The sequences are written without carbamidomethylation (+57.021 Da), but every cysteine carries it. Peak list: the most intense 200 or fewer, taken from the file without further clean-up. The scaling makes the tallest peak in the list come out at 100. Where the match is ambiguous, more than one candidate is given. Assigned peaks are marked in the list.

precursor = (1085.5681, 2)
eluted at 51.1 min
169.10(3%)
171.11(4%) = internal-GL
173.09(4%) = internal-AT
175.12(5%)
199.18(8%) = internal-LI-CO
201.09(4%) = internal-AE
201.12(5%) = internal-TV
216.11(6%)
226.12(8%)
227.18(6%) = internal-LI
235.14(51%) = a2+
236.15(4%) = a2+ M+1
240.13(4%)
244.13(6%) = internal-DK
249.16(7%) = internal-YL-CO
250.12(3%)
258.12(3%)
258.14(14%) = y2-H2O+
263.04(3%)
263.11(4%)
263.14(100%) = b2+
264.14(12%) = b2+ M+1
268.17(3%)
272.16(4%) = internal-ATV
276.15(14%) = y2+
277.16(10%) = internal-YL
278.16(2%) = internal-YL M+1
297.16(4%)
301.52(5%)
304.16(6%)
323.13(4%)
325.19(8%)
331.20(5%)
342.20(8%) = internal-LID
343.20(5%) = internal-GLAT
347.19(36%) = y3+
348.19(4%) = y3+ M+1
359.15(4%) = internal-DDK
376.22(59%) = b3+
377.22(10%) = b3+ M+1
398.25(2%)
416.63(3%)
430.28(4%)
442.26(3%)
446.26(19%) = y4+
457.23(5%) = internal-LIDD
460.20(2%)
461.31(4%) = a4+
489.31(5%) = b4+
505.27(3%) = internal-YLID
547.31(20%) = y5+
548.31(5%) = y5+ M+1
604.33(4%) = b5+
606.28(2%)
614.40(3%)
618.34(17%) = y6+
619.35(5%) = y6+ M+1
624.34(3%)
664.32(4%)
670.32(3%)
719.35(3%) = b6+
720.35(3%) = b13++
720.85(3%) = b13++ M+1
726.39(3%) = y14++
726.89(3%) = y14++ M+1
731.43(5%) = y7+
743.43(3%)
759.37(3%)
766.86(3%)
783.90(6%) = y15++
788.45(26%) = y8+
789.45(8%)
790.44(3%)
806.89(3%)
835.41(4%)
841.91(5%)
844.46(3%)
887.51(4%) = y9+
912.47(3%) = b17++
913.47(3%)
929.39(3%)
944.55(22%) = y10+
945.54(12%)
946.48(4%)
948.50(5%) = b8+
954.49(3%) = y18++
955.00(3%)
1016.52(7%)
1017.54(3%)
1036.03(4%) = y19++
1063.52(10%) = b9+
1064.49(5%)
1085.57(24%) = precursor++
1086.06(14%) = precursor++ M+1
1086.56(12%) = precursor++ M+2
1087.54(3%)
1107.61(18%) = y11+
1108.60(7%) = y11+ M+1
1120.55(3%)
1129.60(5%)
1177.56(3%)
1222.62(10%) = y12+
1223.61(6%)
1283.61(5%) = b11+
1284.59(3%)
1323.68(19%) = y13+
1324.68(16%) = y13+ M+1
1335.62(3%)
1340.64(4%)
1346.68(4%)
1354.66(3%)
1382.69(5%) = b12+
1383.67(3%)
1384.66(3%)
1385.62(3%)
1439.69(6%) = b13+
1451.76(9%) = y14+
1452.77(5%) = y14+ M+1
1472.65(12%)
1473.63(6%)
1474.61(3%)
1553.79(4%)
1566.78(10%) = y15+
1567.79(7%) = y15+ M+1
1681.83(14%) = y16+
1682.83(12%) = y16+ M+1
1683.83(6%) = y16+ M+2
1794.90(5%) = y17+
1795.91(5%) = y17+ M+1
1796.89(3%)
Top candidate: VYLIDDKTDYGVGLATVAEK
Probability correct: 99%
Calculated mass: 2169.1205 Da | Share of listed intensity explained: 76% | Bonds covered: 18 of 19 | Observed mass: 2169.122 Da | Residues whose order the peaks leave open: E19-K20

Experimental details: This one is from Streptomyces peucetius subsp. caesius. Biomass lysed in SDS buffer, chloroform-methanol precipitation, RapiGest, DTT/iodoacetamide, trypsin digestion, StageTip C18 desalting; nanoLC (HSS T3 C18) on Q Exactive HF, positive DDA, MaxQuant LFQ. Proteins were digested with trypsin. Fragmentation by HCD; spectra measured on Q Exactive HF.